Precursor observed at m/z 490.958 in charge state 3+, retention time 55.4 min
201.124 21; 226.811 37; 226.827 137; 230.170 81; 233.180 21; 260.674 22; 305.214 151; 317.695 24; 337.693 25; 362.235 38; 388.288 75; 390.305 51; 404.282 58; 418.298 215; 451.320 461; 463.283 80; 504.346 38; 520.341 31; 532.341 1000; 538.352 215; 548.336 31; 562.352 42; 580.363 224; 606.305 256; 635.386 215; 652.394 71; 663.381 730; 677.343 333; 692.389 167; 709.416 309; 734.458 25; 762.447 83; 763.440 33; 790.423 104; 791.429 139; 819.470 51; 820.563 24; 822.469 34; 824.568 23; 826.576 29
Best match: [TMTpro]-INMVGNSK[TMTpro]
Reliability: confident, 99%
Modifications: a TMTpro tag on the N-terminus and a TMTpro tag on K8; Elemental formula: C51[13C]14H113N13[15N]4O18S; Calculated mass: 1469.8521 Da; Intensity explained: 68%; Cleavages seen: 7 of 7; Measured neutral mass: 1469.852 Da; Order not fixed by the main ion series: none
Matched peaks: {"y2-H2O++": 260.674, "intact tag": 305.214, "y3-H2O++": 317.695, "a1+": 390.305, "b1+": 418.298, "y1+": 451.320, "a2+": 504.346, "y2-H2O+": 520.341, "b2+": 532.341, "y2+": 538.352, "a3+": 635.386, "y3+": 652.394, "b3+": 663.381, "y4-NH3+": 692.389, "y4+": 709.416, "a4+": 734.458, "b4+": 762.447, "b5+": 819.470}

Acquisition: Sampled organism(s): Bdellovibrio bacteriovorus HD100. The sample: strain: HD100 and K-12 MG1655; material: cell pellet; genotype: wild type; medium: Ca/HEPES buffer. Peptides were generated by digestion with trypsin. Instrument for these spectra: Orbitrap Fusion Lumos.